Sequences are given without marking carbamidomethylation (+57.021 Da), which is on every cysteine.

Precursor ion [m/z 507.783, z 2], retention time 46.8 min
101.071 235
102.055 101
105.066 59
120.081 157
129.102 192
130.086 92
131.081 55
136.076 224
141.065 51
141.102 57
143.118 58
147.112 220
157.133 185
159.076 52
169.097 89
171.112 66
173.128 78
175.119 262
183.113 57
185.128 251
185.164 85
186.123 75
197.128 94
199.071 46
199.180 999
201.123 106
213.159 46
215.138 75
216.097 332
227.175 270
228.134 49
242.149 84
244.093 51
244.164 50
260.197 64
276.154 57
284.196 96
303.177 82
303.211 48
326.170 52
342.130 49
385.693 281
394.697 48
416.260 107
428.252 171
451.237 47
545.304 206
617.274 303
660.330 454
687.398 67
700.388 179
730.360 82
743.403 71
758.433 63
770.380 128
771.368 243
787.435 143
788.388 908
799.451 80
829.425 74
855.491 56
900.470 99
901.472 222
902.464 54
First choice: LLQDELQR
ID confidence: low, 50%
Runners-up: LLQDEIQR (low, 50%)
Mass alone cannot separate the I and L versions.
What each peak is under the best match: y1 +R at 175.12 | y2 +Q at 303.18 | y3 +L at 416.26 | y4 +E at 545.30 | y5 +D at 660.33 | y6 +Q at 788.39 | y6^2+ at 394.70 | y7 +L at 901.47 | y7^2+ at 451.24 | b2 +LL at 227.18 | y6-H2O at 770.38 | y6-NH3 at 771.37 | y6-H2O^2+ at 385.69 | a2 at 199.18 | int QD-CO at 216.10 | int LQ at 242.15 | int QD at 244.09 | Q immonium at 101.07 | E immonium at 102.06

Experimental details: The biological material was derived from Marchantia polymorpha. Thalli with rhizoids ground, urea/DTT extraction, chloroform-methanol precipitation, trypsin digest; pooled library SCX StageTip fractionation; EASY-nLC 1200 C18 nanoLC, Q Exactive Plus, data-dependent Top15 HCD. Sample conditions: run type: fraction series; material: thallus with rhizoids; pooled conditions: Tak-1, Tak-2, Mpfer-1, Mpmri-1; extract: strong cation exchange fractionation; fraction: SCX fraction 6. Enzymatic digestion was performed using trypsin. Spectra were recorded on Q Exactive Plus using HCD fragmentation.